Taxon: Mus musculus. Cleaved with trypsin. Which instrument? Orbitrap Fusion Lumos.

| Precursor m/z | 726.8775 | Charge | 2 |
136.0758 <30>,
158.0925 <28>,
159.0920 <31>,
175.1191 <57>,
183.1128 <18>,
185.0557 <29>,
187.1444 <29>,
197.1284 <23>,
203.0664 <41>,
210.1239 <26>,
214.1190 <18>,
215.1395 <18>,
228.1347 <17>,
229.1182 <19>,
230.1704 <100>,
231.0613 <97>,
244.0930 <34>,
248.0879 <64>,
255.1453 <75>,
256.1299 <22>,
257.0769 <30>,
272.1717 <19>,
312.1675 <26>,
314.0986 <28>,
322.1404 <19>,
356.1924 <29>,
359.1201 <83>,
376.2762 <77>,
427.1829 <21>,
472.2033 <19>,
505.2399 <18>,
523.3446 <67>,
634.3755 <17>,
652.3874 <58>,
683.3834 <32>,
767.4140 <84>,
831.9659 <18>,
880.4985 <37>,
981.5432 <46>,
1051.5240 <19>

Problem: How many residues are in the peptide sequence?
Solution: It contains 10 residues.

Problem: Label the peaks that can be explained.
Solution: {"y1 +K[+229.1629]": 376.2762, "y2 +F": 523.3446, "y3 +E": 652.3874, "y4 +D": 767.4140, "y5 +L": 880.4985, "y6 +T": 981.5432, "b2 +DD": 231.0613, "b3 +Q": 359.1201, "b4 +I": 472.2033, "y3-H2O": 634.3755, "a2": 203.0664, "internal-IT-CO": 187.1444, "internal-IT-H2O": 197.1284, "internal-IT": 215.1395, "internal-LD": 229.1182, "internal-DQ": 244.0930, "intact tag": 230.1704}

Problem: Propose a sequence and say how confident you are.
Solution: DDQITLDEFK[+229.1629] (99%)

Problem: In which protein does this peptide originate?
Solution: Visinin-like protein 1 (Vsnl1, P62761), residues 163 to 172.

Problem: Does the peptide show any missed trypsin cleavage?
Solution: Missed cleavages: none.